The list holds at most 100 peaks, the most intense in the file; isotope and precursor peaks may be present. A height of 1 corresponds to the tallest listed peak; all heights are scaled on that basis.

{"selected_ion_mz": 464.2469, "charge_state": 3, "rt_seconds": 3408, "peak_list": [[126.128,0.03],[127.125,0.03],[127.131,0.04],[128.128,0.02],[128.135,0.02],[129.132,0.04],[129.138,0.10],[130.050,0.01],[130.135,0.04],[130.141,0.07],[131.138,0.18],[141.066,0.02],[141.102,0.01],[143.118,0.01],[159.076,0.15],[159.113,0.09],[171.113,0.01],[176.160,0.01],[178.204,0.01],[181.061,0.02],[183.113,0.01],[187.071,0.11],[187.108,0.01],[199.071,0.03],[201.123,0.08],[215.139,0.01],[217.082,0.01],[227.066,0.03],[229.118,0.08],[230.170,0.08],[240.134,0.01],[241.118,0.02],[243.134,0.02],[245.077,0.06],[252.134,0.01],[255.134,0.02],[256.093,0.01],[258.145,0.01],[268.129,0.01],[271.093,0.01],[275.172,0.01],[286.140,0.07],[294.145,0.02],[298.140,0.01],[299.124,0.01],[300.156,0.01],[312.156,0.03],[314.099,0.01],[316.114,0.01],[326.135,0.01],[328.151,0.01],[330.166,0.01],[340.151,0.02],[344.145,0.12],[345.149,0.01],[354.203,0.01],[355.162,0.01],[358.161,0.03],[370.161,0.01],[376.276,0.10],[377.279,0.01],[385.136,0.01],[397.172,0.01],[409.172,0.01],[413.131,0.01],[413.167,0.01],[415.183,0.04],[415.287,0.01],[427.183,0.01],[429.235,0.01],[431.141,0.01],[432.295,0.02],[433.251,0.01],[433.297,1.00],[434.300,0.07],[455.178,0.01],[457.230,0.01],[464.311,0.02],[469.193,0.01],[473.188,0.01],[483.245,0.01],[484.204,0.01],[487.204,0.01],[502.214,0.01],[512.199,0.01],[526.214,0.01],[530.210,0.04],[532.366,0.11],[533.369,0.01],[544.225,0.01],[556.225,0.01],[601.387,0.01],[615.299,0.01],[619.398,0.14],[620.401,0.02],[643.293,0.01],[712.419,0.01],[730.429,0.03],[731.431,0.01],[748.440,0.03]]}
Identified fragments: 376.276 is y1 | 433.297 is y2 | 532.366 is y3 | 619.398 is y4 | 748.440 is y5 | 187.071 is b2 | 286.140 is b3 | 415.183 is b4 | 530.210 is b5 | 643.293 is b6 | 415.287 is y2-H2O | 601.387 is y4-H2O | 730.429 is y5-H2O | 268.129 is b3-H2O | 397.172 is b4-H2O | 512.199 is b5-H2O | 159.076 is a2 | 258.145 is a3 | 502.214 is a5 | 615.299 is a6 | 143.118 is internal-AV-CO | 159.113 is internal-SV-CO | 171.113 is internal-AV | 187.108 is internal-SV | 199.071 is internal-ES-H2O | 201.123 is internal-VE-CO | 215.139 is internal-LE-CO | 217.082 is internal-ES | 227.066 is internal-ED-H2O | 229.118 is internal-VE | 243.134 is internal-LE | 245.077 is internal-ED | 300.156 is internal-AVE | 312.156 is internal-LES-H2O | 326.135 is internal-VED-H2O | 330.166 is internal-LES | 340.151 is internal-EDL-H2O | 344.145 is internal-VED | 358.161 is internal-EDL | 429.235 is internal-LESV | 457.230 is internal-VEDL | 487.204 is internal-EDLE | 230.170 is cleaved tag | 126.128 is tag reporter | 127.125 is tag reporter | 127.131 is tag reporter | 128.128 is tag reporter | 128.135 is tag reporter | 129.132 is tag reporter | 129.138 is tag reporter | 130.135 is tag reporter | 130.141 is tag reporter | 131.138 is tag reporter | 345.149 is internal-VED M+1 | 377.279 is y1 M+1 | 434.300 is y2 M+1 | 533.369 is y3 M+1 | 620.401 is y4 M+1 | 731.431 is y5-H2O M+1
Match: DAVEDLESVGK[TMT6plex] - very high
Mods: a TMT 6/10/11-plex tag on K11; Formula: C56[13C]4H100N13[15N]O23; Calculated monoisotopic mass: 1389.7190 Da; Mass error: -0.1 ppm; Share of listed intensity explained: 89%; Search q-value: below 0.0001; Precursor neutral mass: 1389.719 Da

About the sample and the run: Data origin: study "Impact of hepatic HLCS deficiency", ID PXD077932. Taxon: Mus musculus. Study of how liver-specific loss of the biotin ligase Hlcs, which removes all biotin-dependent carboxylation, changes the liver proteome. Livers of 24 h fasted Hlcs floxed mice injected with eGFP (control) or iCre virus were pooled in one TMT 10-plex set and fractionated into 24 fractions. Recorded for this sample: run type: fraction series; material: liver; genotype: Hlcs floxed; time: 24 h fasted; tmt mix: eGFP-injected control and iCre-injected Hlcs liver knockout; fraction: 15. Proteins were proteolysed with trypsin. For these measurements the instrument was Orbitrap Fusion Lumos and fragmentation was done by HCD.